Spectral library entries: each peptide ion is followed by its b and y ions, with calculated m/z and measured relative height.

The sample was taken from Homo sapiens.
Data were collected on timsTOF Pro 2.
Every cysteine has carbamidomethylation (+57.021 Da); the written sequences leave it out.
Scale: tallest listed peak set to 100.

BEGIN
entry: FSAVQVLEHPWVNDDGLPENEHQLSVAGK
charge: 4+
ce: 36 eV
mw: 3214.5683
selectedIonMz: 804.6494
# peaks
1308.654:19 "y12"
1294.658:14 "b11"
1292.625:19 "y23^2+"
1211.601:8 "y11"
1103.032:21 "y20^2+"
1082.559:10 "y10"
1054.506:23 "y19^2+"
1011.526:11 "b9"
961.466:20 "y18^2+"
911.932:20 "y17^2+"
869.415:18 "b15^2+"
854.910:19 "y16^2+"
839.473:16 "y8"
797.397:20 "y15^2+"
745.424:11 "b7"
739.884:11 "y14^2+"
711.373:26 "y13^2+"
702.414:20 "y7"
697.367:29 "b12^2+"
654.831:100 "y12^2+"
647.833:24 "b11^2+"
632.340:22 "b6"
606.304:25 "y11^2+"
574.356:8 "y6"
541.783:25 "y10^2+"
533.272:26 "b5"
506.267:25 "b9^2+"
461.272:19 "y5"
405.213:27 "b4"
374.240:32 "y4"
306.145:13 "b3"
235.108:13 "b2"
END

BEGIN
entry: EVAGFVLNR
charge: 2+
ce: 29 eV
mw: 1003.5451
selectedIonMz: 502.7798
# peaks
875.510:8 "y8"
776.441:100 "y7"
705.404:60 "y6"
648.383:12 "y5"
603.314:4 "b6"
504.245:10 "b5"
501.314:42 "y4"
402.246:25 "y3"
357.177:5 "b4"
300.155:7 "b3"
289.162:8 "y2"
229.118:6 "b2"
END

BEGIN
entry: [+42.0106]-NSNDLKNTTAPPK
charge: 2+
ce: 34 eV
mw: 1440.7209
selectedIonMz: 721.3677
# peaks
1295.623:32 "b12"
1030.480:100 "b9"
929.432:42 "b8"
728.394:8 "y7"
714.342:87 "b6"
614.351:53 "y6"
513.303:37 "y5"
412.255:47 "y4"
244.093:66 "b2"
END

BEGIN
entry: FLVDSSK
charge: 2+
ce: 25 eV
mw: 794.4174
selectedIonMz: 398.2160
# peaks
649.319:37 "b6"
648.356:58 "y6"
535.272:100 "y5"
475.255:71 "b4"
436.204:46 "y4"
321.177:58 "y3"
234.145:63 "y2"
END

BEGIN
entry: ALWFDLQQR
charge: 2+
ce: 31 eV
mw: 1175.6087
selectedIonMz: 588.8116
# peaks
1105.579:7 "y8"
992.495:32 "y7"
806.416:89 "y6"
746.387:5 "b6"
659.347:100 "y5"
633.303:17 "b5"
544.320:27 "y4"
431.236:8 "y3"
371.208:17 "b3"
303.178:16 "y2"
END

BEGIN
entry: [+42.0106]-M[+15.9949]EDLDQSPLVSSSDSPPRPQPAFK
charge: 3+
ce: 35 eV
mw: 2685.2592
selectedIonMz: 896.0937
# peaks
1500.744:18 "y14"
1249.114:68 "y23^2+"
1186.530:35 "b10"
1184.593:62 "y22^2+"
1127.079:55 "y21^2+"
1124.621:15 "y10"
1087.461:40 "b9"
1070.537:79 "y20^2+"
1013.024:93 "y19^2+"
948.994:93 "y18^2+"
905.478:85 "y17^2+"
877.324:57 "b7"
856.952:18 "y16^2+"
800.410:60 "y15^2+"
790.292:32 "b6"
750.876:64 "y14^2+"
707.360:69 "y13^2+"
663.844:51 "y12^2+"
662.234:52 "b5"
620.328:30 "y11^2+"
547.207:100 "b4"
519.298:76 "y9^2+"
462.271:48 "y4"
434.123:56 "b3"
319.096:20 "b2"
END

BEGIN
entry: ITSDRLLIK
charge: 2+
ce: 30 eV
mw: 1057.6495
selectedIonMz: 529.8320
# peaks
945.573:74 "y8"
912.551:47 "b8"
844.525:77 "y7"
799.467:100 "b7"
757.493:11 "y6"
686.383:32 "b6"
642.466:21 "y5"
573.299:14 "b5"
486.365:7 "y4"
417.198:9 "b4"
373.281:5 "y3"
302.171:3 "b3"
260.197:14 "y2"
215.139:16 "b2"
END

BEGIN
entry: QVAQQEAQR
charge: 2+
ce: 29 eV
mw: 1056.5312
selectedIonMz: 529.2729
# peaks
929.480:26 "y8"
830.411:100 "y7"
759.374:32 "y6"
631.316:35 "y5"
503.257:30 "y4"
427.230:26 "b4"
374.215:58 "y3"
303.178:22 "y2"
299.171:34 "b3"
END

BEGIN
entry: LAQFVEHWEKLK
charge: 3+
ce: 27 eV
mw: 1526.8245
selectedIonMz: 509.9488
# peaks
1268.642:7 "b10"
1215.652:3 "y9"
1068.584:15 "y8"
969.515:13 "y7"
840.473:7 "y6"
707.878:100 "y11^2+"
703.414:18 "y5"
672.359:41 "y10^2+"
608.330:20 "y9^2+"
559.324:17 "b5"
534.795:22 "y8^2+"
517.334:15 "y4"
485.261:32 "y7^2+"
END